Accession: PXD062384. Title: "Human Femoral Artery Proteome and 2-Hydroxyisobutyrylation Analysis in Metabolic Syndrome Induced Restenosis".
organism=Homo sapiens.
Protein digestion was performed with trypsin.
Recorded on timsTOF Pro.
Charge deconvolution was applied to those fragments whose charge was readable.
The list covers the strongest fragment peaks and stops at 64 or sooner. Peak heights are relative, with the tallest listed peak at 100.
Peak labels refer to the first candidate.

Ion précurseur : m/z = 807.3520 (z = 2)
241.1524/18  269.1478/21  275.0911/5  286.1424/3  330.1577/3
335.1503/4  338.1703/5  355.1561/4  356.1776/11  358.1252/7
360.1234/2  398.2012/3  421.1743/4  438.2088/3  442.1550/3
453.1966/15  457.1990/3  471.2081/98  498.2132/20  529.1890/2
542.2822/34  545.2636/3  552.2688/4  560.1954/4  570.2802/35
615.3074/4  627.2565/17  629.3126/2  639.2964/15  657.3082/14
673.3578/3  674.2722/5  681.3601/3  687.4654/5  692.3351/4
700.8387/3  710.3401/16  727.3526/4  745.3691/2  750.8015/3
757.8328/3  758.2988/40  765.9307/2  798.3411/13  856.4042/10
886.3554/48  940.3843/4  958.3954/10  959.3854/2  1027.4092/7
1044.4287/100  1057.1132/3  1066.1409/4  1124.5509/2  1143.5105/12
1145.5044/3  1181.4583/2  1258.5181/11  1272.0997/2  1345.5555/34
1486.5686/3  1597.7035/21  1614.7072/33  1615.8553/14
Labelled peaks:
mz,ion
335.1503,y2+ +C[Carbamidomethyl]R
498.2132,y3+ +Y
627.2565,y4+ +E
758.2988,y5+ +M
886.3554,y6+ +Q
1044.4287,y8+ +SA
1258.5181,y10+ +DV
1345.5555,y11+ +S
269.1478,b2+ +[Delta:H(2)C(2)]-LE
356.1776,b3+ +S
471.2081,b4+ +D
570.2802,b5+ +V
657.3082,b6+ +S
856.4042,b8+ +AQ
1027.4092,y8-NH3+
338.1703,b3-H2O+
453.1966,b4-H2O+
552.2688,b5-H2O+
639.2964,b6-H2O+
710.3401,b7-H2O+
241.1524,a2+
542.2822,a5+
629.3126,a6+
798.3411,p-H2O++
Possible sequences:
1. [Delta:H(2)C(2)]-LESDVSAQMEYC[Carbamidomethyl]R [0.90]
Monoisotopic mass: 1612.6861 Da
Precursor mass error: +2.0 ppm
Bonds covered: 10 of 12
Protein: Fibrinogen beta chain (FGB, P02675)
Location: 212-224
Measured neutral mass: 1612.689 Da